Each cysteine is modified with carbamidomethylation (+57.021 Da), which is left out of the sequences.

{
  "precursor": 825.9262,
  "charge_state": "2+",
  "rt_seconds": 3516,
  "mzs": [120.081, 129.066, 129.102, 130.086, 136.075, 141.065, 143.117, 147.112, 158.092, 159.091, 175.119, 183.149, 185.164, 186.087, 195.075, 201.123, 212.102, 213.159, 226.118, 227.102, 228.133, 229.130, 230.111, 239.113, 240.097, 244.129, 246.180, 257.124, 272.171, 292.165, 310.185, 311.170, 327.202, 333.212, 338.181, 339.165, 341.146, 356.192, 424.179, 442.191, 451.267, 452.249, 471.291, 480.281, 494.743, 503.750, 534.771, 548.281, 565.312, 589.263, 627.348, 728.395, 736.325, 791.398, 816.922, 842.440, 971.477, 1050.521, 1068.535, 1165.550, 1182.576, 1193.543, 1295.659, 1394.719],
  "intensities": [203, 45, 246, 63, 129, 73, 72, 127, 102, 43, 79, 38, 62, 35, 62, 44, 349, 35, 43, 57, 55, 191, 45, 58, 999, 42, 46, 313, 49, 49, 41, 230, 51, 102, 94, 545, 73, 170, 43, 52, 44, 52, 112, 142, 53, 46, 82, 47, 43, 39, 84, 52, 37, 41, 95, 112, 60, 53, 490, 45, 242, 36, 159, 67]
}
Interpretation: unidentified

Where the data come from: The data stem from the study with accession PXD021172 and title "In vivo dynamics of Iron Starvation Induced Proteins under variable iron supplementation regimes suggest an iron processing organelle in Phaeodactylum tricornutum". Source organism: Phaeodactylum tricornutum. Recorded for this sample: material: cells. Digestion of the proteins employed trypsin. Acquisition instrument: Q Exactive Plus.